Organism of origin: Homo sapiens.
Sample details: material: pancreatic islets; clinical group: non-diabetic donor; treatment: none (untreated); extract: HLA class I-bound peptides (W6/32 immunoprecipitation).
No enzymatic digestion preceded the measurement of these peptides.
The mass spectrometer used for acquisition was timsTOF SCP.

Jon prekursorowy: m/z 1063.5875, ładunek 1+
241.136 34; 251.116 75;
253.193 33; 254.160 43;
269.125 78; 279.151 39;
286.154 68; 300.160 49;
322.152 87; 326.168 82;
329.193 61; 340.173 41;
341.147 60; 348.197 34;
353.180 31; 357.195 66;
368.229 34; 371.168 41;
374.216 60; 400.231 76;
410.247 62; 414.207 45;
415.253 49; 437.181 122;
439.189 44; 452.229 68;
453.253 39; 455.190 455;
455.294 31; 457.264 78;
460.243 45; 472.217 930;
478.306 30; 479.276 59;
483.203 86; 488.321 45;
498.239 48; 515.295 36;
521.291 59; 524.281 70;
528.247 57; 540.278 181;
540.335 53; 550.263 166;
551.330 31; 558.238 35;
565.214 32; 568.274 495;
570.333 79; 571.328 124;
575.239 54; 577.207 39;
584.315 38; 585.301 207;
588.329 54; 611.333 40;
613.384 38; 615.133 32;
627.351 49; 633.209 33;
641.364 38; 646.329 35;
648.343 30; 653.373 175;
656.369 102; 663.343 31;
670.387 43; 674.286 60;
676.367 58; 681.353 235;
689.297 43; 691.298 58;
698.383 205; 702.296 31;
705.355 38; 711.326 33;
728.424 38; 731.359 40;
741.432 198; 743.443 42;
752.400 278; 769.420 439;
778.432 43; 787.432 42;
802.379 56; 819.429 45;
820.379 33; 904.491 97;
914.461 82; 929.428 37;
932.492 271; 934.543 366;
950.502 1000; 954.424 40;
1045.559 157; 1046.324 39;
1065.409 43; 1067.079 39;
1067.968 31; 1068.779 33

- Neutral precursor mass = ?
  1062.580 Da, the result of (m/z minus 1.00728) times 1.

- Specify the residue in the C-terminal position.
  L/I, that is, leucine or isoleucine.

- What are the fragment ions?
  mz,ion
479.276,y4
778.432,y7 +ADL
934.543,y8 +R
286.154,b2 +ER
357.195,b3 +A
472.217,b4 +D
585.301,b5 +L
698.383,b6 +I
769.420,b7 +A
932.492,b8 +Y
348.197,y3-H2O
455.190,b4-NH3
568.274,b5-NH3
681.353,b6-NH3
752.400,b7-NH3
914.461,b8-H2O
329.193,a3
670.387,a6
741.432,a7
904.491,a8
1045.559,p-H2O
300.160,int. ADL

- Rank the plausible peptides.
  ERADLIAYL - 0.99

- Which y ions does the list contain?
  y4, y7 and y8.

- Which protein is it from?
  Cytochrome c (CYCS, P99999), residues 91 to 99.